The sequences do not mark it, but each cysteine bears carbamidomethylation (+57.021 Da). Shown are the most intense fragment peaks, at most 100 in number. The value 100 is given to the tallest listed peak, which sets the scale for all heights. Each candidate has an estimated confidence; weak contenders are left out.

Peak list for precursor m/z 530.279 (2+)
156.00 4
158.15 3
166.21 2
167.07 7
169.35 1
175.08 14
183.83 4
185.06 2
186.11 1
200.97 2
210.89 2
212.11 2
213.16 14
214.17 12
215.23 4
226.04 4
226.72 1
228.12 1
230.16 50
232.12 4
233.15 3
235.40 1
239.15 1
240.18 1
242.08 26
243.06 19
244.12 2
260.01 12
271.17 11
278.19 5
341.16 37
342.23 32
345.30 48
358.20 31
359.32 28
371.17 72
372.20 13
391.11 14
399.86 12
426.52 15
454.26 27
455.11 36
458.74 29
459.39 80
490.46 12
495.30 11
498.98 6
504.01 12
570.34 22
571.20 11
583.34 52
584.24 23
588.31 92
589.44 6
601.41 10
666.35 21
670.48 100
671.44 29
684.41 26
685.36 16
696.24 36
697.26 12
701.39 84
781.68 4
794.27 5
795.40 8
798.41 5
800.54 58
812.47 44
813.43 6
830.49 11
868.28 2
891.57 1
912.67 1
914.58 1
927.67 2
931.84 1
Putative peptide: QMVLETKPN 0.99
Mods: none
Molecular formula: C45H78N12O15S
Calculated monoisotopic mass: 1058.5430 Da
Intensity explained: 50%
Cleavages seen: 7 of 8
Taxon: Bacillus subtilis
Peptide ends: one end was not made by the enzyme
Order taken from the database: Q1-M2
Annotation: y2-NH3 213.16, y2 230.16, a2 232.12, b2-H2O 242.08, b2 260.01, b3-H2O 341.16, y3 358.20, b4-H2O 454.26, y4 459.39, y5-H2O 570.34, b5-H2O 583.34, b5-H2O iso1 584.24, y5 588.31, y5 iso1 589.44, b5 601.41, b6-H2O or y6-NH3 684.41, y6 701.39, y7 800.54, b7-H2O 812.47, b7 830.49, b8 927.67

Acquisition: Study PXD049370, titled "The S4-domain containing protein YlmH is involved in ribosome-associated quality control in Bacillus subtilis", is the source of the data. Origin (species): Bacillus subtilis subsp. subtilis str. 168. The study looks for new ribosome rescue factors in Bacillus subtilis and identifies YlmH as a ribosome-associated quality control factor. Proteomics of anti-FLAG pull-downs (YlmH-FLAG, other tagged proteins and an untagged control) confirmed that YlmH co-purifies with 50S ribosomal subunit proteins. FLAG-tagged protein pulled down with anti-FLAG M2 beads from LB-grown cells, SDS-PAGE, in-gel trypsin digestion, C18 cleanup; Easy-nLC 1200, 50 cm C18 column, 60 min gradient, Q Exactive Plus, HCD, label-free. Sample details: strain: 168; material: cells; medium: LB; extract: anti-FLAG affinity pull-down, in-gel tryptic digest. The protease used was trypsin. The data come from Q Exactive Plus. Expect fragment mass errors of up to 0.5 m/z.